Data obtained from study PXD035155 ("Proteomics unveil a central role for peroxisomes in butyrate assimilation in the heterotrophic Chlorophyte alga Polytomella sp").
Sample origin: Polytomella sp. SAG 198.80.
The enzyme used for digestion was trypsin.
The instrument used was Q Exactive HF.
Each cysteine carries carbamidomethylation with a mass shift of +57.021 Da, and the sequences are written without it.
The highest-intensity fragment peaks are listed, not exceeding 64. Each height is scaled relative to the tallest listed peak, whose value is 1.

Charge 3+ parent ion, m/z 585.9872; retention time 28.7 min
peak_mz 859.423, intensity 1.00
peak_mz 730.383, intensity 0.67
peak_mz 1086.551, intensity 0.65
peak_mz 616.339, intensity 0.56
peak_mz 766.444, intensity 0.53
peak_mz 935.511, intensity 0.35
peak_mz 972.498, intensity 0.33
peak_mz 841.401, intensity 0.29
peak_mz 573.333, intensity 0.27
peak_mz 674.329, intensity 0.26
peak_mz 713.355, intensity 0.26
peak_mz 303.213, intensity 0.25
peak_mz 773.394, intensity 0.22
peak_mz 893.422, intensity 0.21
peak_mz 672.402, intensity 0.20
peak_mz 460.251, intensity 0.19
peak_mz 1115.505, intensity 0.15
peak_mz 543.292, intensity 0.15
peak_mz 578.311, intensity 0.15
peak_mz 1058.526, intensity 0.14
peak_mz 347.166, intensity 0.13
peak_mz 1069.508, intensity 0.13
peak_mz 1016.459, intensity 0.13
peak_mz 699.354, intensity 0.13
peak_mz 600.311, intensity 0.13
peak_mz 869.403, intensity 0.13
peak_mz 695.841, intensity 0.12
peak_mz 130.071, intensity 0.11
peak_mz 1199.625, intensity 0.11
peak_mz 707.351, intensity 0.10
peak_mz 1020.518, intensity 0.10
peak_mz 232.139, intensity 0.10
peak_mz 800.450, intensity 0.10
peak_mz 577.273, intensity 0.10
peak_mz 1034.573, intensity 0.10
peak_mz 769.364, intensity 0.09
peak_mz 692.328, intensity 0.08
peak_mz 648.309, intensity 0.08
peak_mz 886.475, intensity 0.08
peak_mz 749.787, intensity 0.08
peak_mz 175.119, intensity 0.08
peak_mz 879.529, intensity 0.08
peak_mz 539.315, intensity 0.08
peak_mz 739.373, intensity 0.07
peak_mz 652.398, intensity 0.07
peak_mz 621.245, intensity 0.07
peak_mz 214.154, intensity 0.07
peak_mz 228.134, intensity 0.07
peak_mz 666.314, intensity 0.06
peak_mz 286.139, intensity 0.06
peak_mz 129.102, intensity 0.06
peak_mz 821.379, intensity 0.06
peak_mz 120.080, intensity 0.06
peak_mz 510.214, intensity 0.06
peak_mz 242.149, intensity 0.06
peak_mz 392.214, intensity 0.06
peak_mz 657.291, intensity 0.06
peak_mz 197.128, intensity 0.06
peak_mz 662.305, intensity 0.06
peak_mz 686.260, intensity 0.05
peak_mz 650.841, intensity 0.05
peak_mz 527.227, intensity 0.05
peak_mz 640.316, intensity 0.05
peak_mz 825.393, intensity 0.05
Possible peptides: {"QLLTTLNIENPTDKR": "strong"}
Modifications: none
Chemical formula: C75H130N22O26
Monoisotopic mass: 1754.9527 Da
Precursor error: -7.3 ppm
Explained intensity: 47%
Bonds covered: 10 of 14
Neutral mass: 1754.940 Da
Peak labels: 175.119 -> y1 | 214.154 -> a2 | 228.134 -> int(LN) | 242.149 -> b2 | 303.213 -> y2 | 539.315 -> b5-H2O | 616.339 -> y5 | 650.841 -> y11++ | 652.398 -> b6-H2O | 713.355 -> y6-NH3 | 730.383 -> y6 | 766.444 -> b7-H2O | 859.423 -> y7 | 879.529 -> b8-H2O | 972.498 -> y8 | 1086.551 -> y9 | 1199.625 -> y10